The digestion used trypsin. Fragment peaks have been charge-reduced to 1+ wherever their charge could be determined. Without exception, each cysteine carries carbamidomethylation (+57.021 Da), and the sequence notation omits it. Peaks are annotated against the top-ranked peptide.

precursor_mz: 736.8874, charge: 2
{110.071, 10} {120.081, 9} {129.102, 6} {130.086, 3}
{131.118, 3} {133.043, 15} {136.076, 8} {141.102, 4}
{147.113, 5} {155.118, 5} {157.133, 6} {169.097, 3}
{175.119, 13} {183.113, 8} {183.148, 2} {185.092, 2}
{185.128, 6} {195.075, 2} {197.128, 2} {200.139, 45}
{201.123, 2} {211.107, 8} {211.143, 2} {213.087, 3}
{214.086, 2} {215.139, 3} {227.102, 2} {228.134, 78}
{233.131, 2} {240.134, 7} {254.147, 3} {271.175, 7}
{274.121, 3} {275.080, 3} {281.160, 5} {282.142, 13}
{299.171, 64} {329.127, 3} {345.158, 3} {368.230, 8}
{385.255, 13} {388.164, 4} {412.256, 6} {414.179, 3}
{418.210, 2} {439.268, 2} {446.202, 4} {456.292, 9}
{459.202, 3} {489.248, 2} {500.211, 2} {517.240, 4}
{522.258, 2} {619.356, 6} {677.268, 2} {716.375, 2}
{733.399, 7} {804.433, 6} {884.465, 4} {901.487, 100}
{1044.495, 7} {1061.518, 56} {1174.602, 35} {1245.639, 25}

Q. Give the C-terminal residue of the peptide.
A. That is arginine (R).

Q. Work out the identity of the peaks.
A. 901.487 [y8], 228.134 [b2], 299.171 [b3], 1061.518 [y9], 200.139 [a2], 1174.602 [y10], 1245.639 [y11], 133.043 [immonium C(cam)], 282.142 [b3-NH3], 385.255 [y3], 175.119 [y1], 456.292 [y4], 368.230 [y3-NH3], 211.107 [b2-NH3], 136.076 [immonium Y], 733.399 [y6], 1044.495 [y9-NH3], 271.175 [a3], 185.128 [int LA], 412.256 [b4], 804.433 [y7], 619.356 [y5], 157.133 [int LA-CO], 281.160 [b3-H2O], 141.102 [int PA-CO], 884.465 [y8-NH3], 517.240 [int PANYA], 446.202 [int PANY], 345.158 [int ALC], 274.121 [int LC], 169.097 [int PA], 329.127 [int CPA], 211.143 [int PL], 439.268 [y4-NH3], 183.148 [int PL-CO], 716.375 [y6-NH3]

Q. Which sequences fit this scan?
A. NLALCPANYAPLR
How sure: 0.99

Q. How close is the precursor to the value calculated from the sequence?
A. -0.2 ppm, based on a calculated m/z of 736.8876.

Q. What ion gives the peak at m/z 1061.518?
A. At m/z 1061.518: y9, corresponding to the last 9 residues (CPANYAPLR), charge 1+.

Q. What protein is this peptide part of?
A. Armadillo segment polarity protein (SFRICE_013702, A0A2H1WLR9, Spodoptera frugiperda), residues 525 to 537 (other genes whose proteins hold it: 2).